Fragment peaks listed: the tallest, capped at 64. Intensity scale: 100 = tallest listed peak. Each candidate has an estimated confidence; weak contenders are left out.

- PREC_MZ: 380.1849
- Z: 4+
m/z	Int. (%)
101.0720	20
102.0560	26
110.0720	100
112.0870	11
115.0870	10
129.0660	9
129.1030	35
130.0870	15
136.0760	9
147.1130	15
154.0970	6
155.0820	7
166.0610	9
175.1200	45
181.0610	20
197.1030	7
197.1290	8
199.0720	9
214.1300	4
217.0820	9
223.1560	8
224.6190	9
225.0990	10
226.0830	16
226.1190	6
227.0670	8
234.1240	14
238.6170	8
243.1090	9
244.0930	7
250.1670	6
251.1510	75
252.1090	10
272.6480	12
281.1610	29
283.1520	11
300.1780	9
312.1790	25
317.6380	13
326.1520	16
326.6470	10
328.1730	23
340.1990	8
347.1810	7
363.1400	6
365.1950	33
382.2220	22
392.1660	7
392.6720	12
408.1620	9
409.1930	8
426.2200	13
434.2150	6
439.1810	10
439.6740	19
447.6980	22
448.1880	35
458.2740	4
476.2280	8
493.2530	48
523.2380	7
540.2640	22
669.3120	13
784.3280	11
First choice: LHNQIQDENNHR, 0.99
Modifications: none; Monoisotopic mass: 1516.7131 Da; Error: -1.7 ppm; Bond coverage: 9 of 11; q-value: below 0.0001; Protein match: PH domain-containing protein (NCU03886, Q7RZE1); Position in protein: 199-210; Observed mass: 1516.710 Da; Order not fixed by the main ion series: L1-H2, I5-Q6
Peaks accounted for:
- 175.1200: y1+
- 312.1790: y2+
- 426.2200: y3+
- 540.2640: y4+
- 669.3120: y5+
- 784.3280: y6+
- 392.6720: y6++
- 251.1510: b2+
- 365.1950: b3+
- 493.2530: b4+
- 409.1930: y3-NH3+
- 523.2380: y4-NH3+
- 326.1520: y5-H2O++
- 326.6470: y5-NH3++
- 447.6980: y7-H2O++
- 448.1880: y7-NH3++
- 347.1810: b3-H2O+
- 476.2280: b4-NH3+
- 238.6170: b4-NH3++
- 223.1560: a2+
- 243.1090: int. NQ
- 244.0930: int. QD
- 252.1090: int. HN
- 101.0720: immonium Q
- 102.0560: immonium E
- 110.0720: immonium H
- 112.0870: immonium R-NH3

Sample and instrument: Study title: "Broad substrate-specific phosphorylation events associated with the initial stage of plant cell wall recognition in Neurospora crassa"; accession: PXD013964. The material is from Neurospora crassa. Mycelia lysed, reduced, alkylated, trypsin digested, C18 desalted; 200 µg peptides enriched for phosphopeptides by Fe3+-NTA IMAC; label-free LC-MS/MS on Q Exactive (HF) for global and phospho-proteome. The sample: strain: FGSC 2489; genotype: wild type; medium: Vogel's salts, pre-grown on 2% sucrose; treatment: cellobiose; dose: 0.5%; time: 2 minute. Digested with trypsin.